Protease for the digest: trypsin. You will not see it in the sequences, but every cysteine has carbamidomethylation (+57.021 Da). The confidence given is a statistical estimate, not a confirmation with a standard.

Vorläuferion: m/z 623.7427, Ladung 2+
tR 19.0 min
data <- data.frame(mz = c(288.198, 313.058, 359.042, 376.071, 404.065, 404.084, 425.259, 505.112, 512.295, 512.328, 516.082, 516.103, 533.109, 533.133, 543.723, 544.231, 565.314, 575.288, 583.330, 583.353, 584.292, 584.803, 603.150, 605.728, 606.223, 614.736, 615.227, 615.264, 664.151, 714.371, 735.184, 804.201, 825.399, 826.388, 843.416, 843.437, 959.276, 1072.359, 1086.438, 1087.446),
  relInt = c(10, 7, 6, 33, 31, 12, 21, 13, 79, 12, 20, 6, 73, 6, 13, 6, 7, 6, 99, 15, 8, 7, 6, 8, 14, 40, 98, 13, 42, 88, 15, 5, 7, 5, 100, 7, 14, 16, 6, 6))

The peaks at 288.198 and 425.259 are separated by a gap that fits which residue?
The residue matching the gap of 137.061 is histidine (H), residue mass 137.059.

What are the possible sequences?
- CY(+79.97)EMASHLR (prob. 0.99)

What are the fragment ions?
- y7, 843.416
- y5, 583.330
- p-17^2, 615.227
- y6, 714.371
- y4, 512.295
- b3, 533.109
- b4, 664.151
- p-18^2, 614.736
- a2, 376.071
- b2, 404.065
- y3, 425.259
- b8, 1072.359
- b5, 735.184
- b7, 959.276
- a3, 505.112
- y8^2, 543.723
- y2, 288.198
- y5-18, 565.314
- y7-18, 825.399
- y8 M+1, 1087.446
- y8, 1086.438
- y7-17, 826.388
- b6-18, 804.201

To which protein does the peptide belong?
Profilin-1 (PFN1, P07737), residues 128 to 136.